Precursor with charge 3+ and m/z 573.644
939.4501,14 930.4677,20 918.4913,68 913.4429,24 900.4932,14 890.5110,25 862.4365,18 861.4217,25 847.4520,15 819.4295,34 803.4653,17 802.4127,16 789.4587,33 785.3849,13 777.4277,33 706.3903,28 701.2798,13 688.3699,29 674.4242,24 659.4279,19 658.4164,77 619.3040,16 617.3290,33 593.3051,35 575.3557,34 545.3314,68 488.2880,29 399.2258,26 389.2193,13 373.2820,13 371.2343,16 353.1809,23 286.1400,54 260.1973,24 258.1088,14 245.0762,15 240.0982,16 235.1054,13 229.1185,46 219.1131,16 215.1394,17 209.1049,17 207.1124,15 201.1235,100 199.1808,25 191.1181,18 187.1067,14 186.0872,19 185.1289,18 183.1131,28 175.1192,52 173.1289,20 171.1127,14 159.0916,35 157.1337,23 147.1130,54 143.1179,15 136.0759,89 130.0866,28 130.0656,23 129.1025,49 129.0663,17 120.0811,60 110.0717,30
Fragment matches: Y immonium (136.0759), y6 (658.4164), y5 (545.3314), y1 (147.1130), internal LGD (286.1400), y1-H2O (129.1025), b5 (617.3290), y7 (789.4587), b4 (488.2880), b6 (688.3699), y1-NH3 (130.0866), internal LGDL (399.2258), y2 (260.1973), b8-NH3 (913.4429), b8 (930.4677), b7 (802.4127), y8-NH3 (900.4932), y3 (373.2820), b3 (389.2193), b7-NH3 (785.3849)
Call: [Delta:H(2)C(2)]-KAYVEANQMLGDLIK, 0.40
Neutral mass: 1717.910 Da

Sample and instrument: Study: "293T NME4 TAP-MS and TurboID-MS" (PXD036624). The sample material stems from Homo sapiens. Stable HEK293T cells expressing SFB-tagged or TurboID-fused NME4; membrane and soluble fractions pooled; affinity purification (TAP or streptavidin); SDS-PAGE gel bands in-gel trypsin digested; nano reverse-phase C18 LC-MS/MS on an Orbitrap. Experimental condition: strain: HEK293T; material: cells; treatment: bait: NME4. Peptides were produced with trypsin as the protease. Instrument and fragmentation method: Q Exactive HF, HCD.